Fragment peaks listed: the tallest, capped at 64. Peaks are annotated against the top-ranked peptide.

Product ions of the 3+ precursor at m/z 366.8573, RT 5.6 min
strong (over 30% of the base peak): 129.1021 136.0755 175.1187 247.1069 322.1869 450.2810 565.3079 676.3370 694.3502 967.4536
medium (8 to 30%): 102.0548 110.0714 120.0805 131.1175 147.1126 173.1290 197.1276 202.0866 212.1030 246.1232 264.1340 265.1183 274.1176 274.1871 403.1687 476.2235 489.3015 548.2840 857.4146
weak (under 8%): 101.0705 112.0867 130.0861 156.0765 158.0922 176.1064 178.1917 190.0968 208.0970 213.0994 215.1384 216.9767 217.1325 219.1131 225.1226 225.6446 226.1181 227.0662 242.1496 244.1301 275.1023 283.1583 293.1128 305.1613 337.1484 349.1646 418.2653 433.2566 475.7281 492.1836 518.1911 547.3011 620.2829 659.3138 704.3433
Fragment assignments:
175.1187: y1 +R
322.1869: y2 +F
450.2810: y3 +K
225.6446: y3++
565.3079: y4 +D
283.1583: y4++
694.3502: y5 +E
857.4146: y6 +Y
242.1496: b2 +LQ
158.0922: y1-NH3
305.1613: y2-NH3
433.2566: y3-NH3
217.1325: y3-NH3++
547.3011: y4-H2O
548.2840: y4-NH3
676.3370: y5-H2O
967.4536: y7-H2O
225.1226: b2-NH3
244.1301: DK internal
265.1183: YE-CO internal
275.1023: YE-H2O internal
293.1128: YE internal
101.0705: imm(Q)
102.0548: imm(E)
112.0867: imm(R-NH3)
120.0805: imm(F)
136.0755: imm(Y)
Assignment: LQYEDKFR
Confidence: 0.99
Runners-up: none found
PTMs: none
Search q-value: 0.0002

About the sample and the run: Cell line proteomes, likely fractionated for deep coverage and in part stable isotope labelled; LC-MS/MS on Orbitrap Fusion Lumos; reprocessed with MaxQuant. The peptides result from digestion with trypsin. Instrument: Orbitrap Fusion Lumos.